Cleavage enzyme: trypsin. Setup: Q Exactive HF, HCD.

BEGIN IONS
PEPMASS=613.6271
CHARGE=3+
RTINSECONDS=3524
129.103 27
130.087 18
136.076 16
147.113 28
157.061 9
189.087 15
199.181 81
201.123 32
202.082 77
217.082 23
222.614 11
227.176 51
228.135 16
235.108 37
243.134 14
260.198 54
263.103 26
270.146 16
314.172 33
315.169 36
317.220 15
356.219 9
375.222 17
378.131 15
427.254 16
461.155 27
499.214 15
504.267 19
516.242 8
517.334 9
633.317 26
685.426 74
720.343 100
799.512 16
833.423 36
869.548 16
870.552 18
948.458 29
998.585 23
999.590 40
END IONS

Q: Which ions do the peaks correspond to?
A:
ion	m/z
y1 +K	147.113
y2 +L	260.198
y3 +D	375.222
y4 +E	504.267
y5 +E	633.317
y6 +S	720.343
y7 +L	833.423
y8 +D	948.458
b2 +SN	202.082
b3 +L	315.169
b5 +NS	516.242
y1-H2O	129.103
y1-NH3	130.087
b5-NH3	499.214
internal SE-CO	189.087
internal SL	201.123
internal SE	217.082
internal NL	228.135
internal DF-CO	235.108
internal DF	263.103
internal DFD	378.131
internal SEED	461.155

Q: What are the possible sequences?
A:
- SNLNSLDFDLSEEDLK (99%)
Apparently also in the isolation window: ILEALPASLGLK (2+, m/z 612.88): b2 227.176, y3 317.220, b3 356.219, b4 427.254, y5 517.334, y7 685.426, y9 869.548, y10 998.585